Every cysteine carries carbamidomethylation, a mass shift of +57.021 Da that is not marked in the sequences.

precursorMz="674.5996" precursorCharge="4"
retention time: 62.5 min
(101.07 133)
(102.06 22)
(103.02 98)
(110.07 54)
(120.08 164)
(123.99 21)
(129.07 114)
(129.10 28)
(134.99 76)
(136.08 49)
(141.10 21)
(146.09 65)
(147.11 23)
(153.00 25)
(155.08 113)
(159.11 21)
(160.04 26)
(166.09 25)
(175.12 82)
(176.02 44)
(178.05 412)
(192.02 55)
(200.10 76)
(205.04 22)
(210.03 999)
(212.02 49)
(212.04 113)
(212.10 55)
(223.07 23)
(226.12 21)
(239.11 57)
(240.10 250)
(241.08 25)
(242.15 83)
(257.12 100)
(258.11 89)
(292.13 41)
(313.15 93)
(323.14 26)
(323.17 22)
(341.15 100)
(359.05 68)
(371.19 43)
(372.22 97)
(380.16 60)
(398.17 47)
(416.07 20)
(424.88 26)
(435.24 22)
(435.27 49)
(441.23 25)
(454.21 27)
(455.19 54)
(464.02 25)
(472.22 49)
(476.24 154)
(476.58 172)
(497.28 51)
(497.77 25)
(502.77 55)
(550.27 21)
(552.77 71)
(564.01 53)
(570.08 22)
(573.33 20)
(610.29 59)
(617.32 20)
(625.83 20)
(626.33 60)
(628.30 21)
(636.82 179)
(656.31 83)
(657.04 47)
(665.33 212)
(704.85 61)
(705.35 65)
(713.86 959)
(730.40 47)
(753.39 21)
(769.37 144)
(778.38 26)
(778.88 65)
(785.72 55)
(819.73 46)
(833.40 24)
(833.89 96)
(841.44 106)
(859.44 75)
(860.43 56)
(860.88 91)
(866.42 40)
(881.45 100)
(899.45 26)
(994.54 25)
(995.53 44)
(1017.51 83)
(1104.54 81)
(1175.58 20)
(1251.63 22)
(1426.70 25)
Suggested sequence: VESRVKAQLQ[Deamidated]EPGPASGTESAHFLR (tentative); else VESRVKAQ[Deamidated]LQEPGPASGTESAHFLR (speculative); else VESRVKAQLQEPGPASGTESAHFLR picked at isotope +1 (speculative)
From protein: Enkurin domain-containing protein 1 (ENKD1, Q9H0I2)
Position in protein: 142-166
Protein's organism: Homo sapiens
Annotated peaks, taking the likeliest candidate: 175.12 [y1], 435.27 [y3], 730.40 [y6], 859.44 [y7], 1017.51 [y9], 1104.54 [y10], 552.77 [y10^2], 1175.58 [y11], 636.82 [y12^2], 424.88 [y12^3], 665.33 [y13^2], 1426.70 [y14], 713.86 [y14^2], 476.24 [y14^3], 778.38 [y15^2], 899.45 [y17^2], 841.44 [y7-H2O], 628.30 [y12-NH3^2], 704.85 [y14-H2O^2], 705.35 [y14-NH3^2], 769.37 [y15-H2O^2], 833.89 [y16-H2O^2], 226.12 [GPA internal], 323.17 [PGPA internal], 371.19 [QLQ[Deamidated] internal], 101.07 [Q immonium], 102.06 [E immonium], 110.07 [H immonium], 120.08 [F immonium], 476.58 [y14^3 13C]

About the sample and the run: The sample was prepared from Homo sapiens. Cleavage enzyme: trypsin. Precursors were fragmented using HCD.